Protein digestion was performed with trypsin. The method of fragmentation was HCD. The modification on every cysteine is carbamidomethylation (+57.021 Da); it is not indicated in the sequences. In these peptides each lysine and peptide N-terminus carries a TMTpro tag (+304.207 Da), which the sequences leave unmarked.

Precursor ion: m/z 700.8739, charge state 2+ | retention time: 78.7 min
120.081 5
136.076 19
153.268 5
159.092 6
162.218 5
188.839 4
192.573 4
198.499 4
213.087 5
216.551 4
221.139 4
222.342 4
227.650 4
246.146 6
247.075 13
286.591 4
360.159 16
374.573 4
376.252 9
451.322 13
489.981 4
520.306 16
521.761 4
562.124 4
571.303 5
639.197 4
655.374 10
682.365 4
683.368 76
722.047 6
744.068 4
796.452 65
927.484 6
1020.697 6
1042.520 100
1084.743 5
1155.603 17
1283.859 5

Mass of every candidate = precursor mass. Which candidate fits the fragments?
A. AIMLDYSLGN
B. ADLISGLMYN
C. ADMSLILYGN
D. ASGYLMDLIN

ASGYLMDLIN, labeled D.

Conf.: near certain, 99%
Assignments:
| m/z | ion |
|---|---|
| 246.146 | y2 +IN |
| 376.252 | b1 +A |
| 520.306 | b3 +SG |
| 683.368 | b4 +Y |
| 796.452 | b5 +L |
| 927.484 | b6 +M |
| 1042.520 | b7 +D |
| 1155.603 | b8 +L |
| 655.374 | a4 |
| 247.075 | int(MD) |
| 360.159 | int(LMD) |
| 136.076 | immonium Y |